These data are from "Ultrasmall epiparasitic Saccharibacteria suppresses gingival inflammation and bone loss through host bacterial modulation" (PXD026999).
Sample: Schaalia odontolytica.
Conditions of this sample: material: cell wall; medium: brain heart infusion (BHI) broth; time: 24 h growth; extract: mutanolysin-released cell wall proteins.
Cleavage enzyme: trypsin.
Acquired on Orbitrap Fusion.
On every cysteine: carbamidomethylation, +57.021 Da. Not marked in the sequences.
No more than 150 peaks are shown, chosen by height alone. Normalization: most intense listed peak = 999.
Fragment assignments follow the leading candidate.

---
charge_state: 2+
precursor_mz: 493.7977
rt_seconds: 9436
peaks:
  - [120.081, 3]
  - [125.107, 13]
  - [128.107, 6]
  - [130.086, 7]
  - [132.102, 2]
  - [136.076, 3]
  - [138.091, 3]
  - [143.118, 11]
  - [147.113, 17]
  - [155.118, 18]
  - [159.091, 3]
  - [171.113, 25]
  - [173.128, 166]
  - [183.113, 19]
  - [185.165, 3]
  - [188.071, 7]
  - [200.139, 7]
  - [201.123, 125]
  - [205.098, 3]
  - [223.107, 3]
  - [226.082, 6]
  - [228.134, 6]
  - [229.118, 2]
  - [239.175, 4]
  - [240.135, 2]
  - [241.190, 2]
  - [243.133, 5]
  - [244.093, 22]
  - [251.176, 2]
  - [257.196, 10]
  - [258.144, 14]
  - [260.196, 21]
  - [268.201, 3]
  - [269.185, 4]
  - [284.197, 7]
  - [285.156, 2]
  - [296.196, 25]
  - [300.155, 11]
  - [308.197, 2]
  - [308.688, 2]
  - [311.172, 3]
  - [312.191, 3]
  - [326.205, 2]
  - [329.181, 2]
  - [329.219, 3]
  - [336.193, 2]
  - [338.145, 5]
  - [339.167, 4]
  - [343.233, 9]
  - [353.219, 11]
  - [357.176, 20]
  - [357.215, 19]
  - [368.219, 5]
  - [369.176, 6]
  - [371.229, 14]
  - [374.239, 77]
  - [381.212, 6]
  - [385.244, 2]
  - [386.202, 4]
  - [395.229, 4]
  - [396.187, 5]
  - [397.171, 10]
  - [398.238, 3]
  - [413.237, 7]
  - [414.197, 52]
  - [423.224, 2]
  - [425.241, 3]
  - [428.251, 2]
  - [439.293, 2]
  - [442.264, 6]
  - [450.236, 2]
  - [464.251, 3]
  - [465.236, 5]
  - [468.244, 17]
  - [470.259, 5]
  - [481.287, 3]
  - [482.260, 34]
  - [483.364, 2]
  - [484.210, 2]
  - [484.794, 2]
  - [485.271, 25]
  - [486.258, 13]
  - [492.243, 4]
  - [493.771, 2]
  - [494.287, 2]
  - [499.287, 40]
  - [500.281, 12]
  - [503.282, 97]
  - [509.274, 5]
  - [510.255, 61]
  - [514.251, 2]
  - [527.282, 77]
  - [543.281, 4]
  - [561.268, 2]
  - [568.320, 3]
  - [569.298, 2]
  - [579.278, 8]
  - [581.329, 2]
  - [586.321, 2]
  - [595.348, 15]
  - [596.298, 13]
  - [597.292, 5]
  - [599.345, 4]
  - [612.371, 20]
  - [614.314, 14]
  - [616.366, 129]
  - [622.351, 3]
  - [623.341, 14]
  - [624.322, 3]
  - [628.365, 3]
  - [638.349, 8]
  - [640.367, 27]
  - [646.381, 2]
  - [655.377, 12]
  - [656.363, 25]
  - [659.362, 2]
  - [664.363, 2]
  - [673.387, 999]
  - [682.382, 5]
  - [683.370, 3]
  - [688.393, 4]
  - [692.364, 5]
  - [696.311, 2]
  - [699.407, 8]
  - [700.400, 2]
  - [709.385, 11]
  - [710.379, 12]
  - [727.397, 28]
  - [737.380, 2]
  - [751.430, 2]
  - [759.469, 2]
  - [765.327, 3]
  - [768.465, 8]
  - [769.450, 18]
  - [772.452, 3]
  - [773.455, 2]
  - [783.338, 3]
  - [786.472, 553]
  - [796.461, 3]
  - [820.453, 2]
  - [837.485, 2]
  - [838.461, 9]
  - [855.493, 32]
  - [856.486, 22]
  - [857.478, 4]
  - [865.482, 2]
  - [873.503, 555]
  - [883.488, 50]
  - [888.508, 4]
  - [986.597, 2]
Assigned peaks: 147.113 (y1), 260.196 (y2), 374.239 (y3), 503.282 (y4), 616.366 (y5), 308.688 (y5^2), 673.387 (y6), 786.472 (y7), 873.503 (y8), 201.123 (b2), 371.229 (b4), 727.397 (b7), 130.086 (y1-17), 357.215 (y3-17), 485.271 (y4-18), 486.258 (y4-17), 599.345 (y5-17), 655.377 (y6-18), 656.363 (y6-17), 768.465 (y7-18), 769.450 (y7-17), 855.493 (y8-18), 428.251 (y8-18^2), 183.113 (b2-18), 296.196 (b3-18), 353.219 (b4-18), 595.348 (b6-18), 709.385 (b7-18), 173.128 (a2), 343.233 (a4), 699.407 (a7), 484.794 (precursor-18^2), 143.118 (internal-IG-28), 171.113 (internal-IG), 200.139 (internal-NI-28), 226.082 (internal-EN-18), 228.134 (internal-NI), 240.135 (internal-SIG-18), 243.133 (internal-LE), 244.093 (internal-EN), 258.144 (internal-SIG), 284.197 (internal-IGL), 300.155 (internal-GLE), 339.167 (internal-LEN-18), 357.176 (internal-LEN), 413.237 (internal-IGLE), 414.197 (internal-GLEN), 470.259 (internal-LENI)
Rank 1: LSIGLENIK
Estimated confidence: 0.99
PTMs: none
Precursor mass error: +0.1 ppm
Backbone bonds with an ion: 8 of 8
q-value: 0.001
Precursor neutral mass: 985.581 Da
Order not shown by the fragments: none